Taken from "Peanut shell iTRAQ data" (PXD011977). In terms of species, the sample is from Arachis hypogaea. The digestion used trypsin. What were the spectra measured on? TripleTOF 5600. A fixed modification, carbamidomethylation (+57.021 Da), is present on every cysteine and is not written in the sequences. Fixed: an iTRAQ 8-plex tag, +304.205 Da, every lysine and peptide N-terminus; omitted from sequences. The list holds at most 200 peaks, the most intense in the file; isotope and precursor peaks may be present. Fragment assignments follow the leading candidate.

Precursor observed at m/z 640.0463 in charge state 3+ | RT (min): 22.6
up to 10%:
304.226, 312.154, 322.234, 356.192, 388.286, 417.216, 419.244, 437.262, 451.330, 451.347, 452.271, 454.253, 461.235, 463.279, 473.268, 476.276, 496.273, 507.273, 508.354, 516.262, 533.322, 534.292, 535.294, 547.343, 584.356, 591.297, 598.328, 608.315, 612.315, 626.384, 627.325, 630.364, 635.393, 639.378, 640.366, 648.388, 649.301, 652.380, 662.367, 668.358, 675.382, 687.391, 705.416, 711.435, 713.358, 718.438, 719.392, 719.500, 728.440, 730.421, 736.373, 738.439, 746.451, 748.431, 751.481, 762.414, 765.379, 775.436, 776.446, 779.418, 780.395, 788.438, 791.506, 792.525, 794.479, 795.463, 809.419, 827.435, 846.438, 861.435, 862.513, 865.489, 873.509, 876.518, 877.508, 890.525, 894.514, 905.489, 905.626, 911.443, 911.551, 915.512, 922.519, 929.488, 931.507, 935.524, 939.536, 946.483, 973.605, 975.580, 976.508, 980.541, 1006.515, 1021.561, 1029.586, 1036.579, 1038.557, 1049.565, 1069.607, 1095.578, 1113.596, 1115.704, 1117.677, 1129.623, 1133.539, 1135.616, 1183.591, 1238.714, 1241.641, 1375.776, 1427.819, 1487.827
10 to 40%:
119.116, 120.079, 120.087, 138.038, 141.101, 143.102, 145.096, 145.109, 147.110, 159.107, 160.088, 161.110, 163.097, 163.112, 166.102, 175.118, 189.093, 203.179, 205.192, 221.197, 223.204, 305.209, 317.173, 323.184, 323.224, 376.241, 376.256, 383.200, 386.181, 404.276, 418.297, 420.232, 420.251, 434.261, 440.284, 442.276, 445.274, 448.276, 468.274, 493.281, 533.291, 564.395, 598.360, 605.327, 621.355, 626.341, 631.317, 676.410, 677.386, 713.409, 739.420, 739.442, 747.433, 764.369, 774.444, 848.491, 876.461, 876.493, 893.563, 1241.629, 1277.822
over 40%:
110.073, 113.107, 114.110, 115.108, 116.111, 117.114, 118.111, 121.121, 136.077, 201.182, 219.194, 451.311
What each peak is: y1 +K 451.311; y2 +L 564.395; y9++ 728.440; b1 +A 376.256; b2 +S 463.279; b3 +Y 626.341; b4 +L 739.420; b5 +H 876.493; b6++ +H 507.273; b8 +LD 1241.641; b2-H2O 445.274; b8-H2O++ 612.315; a3 598.360; a5 848.491; immonium H 110.073; immonium Y 136.077; intact tag 305.209; reporter 113.107; reporter 114.110; reporter 115.108; reporter 116.111; reporter 117.114; reporter 118.111; reporter 119.116; reporter 121.121
Plausible peptides:
  ASYLHHLDLLK, confident
Modified residues: only the fixed ones
Molecular formula: C75[13C]14H144N22[15N]2O22
Calculated monoisotopic mass: 1917.1297 Da
Precursor error: -6.6 ppm
Matched intensity: 33%
Bonds covered: 9 of 10